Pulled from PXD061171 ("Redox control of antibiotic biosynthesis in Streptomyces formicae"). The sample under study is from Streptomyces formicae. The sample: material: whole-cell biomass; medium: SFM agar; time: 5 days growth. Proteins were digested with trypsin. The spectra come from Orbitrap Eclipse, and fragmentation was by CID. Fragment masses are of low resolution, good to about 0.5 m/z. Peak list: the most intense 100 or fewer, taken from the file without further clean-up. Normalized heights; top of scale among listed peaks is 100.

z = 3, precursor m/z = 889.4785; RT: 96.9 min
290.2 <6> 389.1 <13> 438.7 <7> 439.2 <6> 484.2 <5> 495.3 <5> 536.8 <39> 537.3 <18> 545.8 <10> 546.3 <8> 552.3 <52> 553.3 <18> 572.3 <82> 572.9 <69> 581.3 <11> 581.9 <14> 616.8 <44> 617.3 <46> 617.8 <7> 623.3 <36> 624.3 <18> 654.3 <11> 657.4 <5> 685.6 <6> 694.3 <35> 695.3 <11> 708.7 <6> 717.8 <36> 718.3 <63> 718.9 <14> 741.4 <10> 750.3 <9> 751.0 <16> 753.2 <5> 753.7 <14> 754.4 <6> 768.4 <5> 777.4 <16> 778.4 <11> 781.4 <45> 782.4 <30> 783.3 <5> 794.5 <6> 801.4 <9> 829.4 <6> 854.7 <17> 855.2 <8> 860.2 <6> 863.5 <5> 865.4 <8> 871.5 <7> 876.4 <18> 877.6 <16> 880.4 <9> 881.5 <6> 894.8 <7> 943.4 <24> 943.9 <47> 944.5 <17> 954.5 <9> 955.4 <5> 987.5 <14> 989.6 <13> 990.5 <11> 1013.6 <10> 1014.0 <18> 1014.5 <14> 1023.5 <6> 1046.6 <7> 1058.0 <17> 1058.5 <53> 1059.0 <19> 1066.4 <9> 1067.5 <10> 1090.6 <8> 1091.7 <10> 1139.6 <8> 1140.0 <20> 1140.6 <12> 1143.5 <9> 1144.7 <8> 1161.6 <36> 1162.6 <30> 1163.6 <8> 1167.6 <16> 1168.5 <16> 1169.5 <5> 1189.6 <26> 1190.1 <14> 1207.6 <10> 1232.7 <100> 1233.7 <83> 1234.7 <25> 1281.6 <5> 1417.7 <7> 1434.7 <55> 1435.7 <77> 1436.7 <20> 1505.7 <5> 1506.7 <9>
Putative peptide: [TMTpro]-LTEEVLTAAPGLTDAVSAAYVDR
ID confidence: very strong, 99%
Modifications: a TMTpro tag on the N-terminus | Calculated monoisotopic mass: 2665.4135 Da | Mass error: +0.1 ppm | Matched intensity: 52% | Bonds covered: 15 of 22 | Protein match: Dimethylglycine N-methyltransferase (KY5_7985c, A0A291QND0) | Location: 231-253 | Measured neutral mass: 2665.414 Da | Order taken from the database: L1-E4, P10-L12, D14-A15, D22-R23
Marked peaks: 290.2 (y2) | 389.1 (y3) | 552.3 (y4) | 623.3 (y5) | 694.3 (y6) | 781.4 (y7) | 880.4 (y8) | 1066.4 (y10) | 1167.6 (y11) | 1434.7 (y14) | 718.3 (y14 2+) | 1505.7 (y15) | 753.7 (y15 2+) | 777.4 (b4) | 876.4 (b5) | 438.7 (b5 2+) | 989.6 (b6) | 495.3 (b6 2+) | 1090.6 (b7) | 1161.6 (b8) | 1232.7 (b9) | 616.8 (b9 2+) | 750.3 (b12 2+) | 801.4 (b13 2+) | 943.9 (b16 2+) | 987.5 (b17 2+) | 1058.5 (b19 2+) | 1139.6 (b20 2+) | 1189.6 (b21 2+) | 863.5 (y8-NH3) | 1417.7 (y14-NH3) | 741.4 (b12-H2O 2+) | 1013.6 (b18-H2O 2+) | 553.3 (y4 isotope) | 624.3 (y5 isotope) | 695.3 (y6 isotope) | 782.4 (y7 isotope) | 881.5 (y8 isotope) | 1162.6 (b8 isotope) | 1233.7 (b9 isotope)